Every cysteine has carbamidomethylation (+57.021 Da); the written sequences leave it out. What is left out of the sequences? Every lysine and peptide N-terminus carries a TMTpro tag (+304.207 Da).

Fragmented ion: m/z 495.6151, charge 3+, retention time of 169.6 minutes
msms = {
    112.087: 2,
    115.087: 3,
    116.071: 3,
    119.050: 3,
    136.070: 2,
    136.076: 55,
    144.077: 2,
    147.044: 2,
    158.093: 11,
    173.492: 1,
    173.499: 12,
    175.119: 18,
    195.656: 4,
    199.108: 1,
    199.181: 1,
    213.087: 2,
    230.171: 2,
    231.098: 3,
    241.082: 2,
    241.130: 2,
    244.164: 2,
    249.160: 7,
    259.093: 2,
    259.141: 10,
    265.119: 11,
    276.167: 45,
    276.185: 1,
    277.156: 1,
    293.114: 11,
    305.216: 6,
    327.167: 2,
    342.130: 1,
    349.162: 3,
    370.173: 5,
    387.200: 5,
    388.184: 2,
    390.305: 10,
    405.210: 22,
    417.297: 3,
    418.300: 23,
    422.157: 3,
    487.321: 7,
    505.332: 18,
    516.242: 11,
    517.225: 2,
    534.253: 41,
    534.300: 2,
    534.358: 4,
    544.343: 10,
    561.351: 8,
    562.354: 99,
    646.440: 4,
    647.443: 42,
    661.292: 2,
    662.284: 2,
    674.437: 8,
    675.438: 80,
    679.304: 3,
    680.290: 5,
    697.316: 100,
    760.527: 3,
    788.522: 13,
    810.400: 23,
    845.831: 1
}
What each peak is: {"immonium R-NH3": 112.087, "immonium Y": 136.076, "y1-NH3": 158.093, "y1": 175.119, "internal-ET-H2O": 213.087, "internal-ET": 231.098, "internal-EE-H2O": 241.082, "internal-IY-CO": 249.160, "internal-EE": 259.093, "y2-NH3": 259.141, "internal-YE-CO": 265.119, "y2": 276.167, "internal-IY": 277.156, "internal-YE": 293.114, "tag ion": 305.216, "y5^2": 349.162, "y3-H2O": 387.200, "y3-NH3": 388.184, "a1": 390.305, "y3": 405.210, "b1": 418.300, "internal-YEE": 422.157, "b2-H2O": 487.321, "b2": 505.332, "y4-H2O": 516.242, "y4-NH3": 517.225, "y4": 534.253, "a3": 534.358, "b3-H2O": 544.343, "b3": 562.354, "a4": 647.443, "b4": 675.438, "y5-H2O": 679.304, "y5-NH3": 680.290, "y5": 697.316, "a5": 760.527, "b5": 788.522, "y6": 810.400}
Candidates:
1. ISGLIYEETR: 0.99
PTMs: only the fixed ones | Monoisotopic mass: 1483.8207 Da | Bond coverage: 9 of 9 | Stretches of unproven order: none

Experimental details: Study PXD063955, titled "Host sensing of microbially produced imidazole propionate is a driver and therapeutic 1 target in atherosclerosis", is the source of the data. Derived from Mus musculus. Enzymatic digestion was performed using trypsin. Note that the data were acquired on Orbitrap Fusion with HCD fragmentation.